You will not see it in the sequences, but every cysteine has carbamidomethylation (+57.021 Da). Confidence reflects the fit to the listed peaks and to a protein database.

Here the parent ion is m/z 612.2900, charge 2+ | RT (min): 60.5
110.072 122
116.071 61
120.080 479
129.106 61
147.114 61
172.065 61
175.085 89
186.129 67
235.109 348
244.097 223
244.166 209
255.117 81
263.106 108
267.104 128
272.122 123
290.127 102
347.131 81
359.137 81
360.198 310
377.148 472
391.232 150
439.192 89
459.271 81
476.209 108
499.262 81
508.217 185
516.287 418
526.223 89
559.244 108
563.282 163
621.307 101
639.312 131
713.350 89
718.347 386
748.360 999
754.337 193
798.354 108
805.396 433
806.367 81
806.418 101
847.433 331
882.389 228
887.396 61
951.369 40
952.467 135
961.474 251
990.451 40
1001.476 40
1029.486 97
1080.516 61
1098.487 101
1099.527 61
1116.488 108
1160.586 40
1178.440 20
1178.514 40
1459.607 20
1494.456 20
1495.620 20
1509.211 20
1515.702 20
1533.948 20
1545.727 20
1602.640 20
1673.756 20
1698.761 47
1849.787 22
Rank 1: DFNVGQGDFPK
Est. probability: 99%
Next best: none in contention
PTMs: none; Chemical formula: C55H78N14O18; Precursor mass error: +2.9 ppm; Intensity explained: 41%; Neutral mass: 1222.565 Da
Assignments: 120.080 [immonium F], 147.114 [y1], 235.109 [a2], 244.166 [y2], 263.106 [b2], 359.137 [b3-H2O], 377.148 [b3], 391.232 [y3], 476.209 [b4], 563.282 [y5], 748.360 [y7], 847.433 [y8], 961.474 [y9]

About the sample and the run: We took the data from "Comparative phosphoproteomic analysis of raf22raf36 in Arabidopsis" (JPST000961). The sample was sourced from Arabidopsis thaliana. Enzyme used for proteolysis: trypsin. The instrument used was TripleTOF 5600.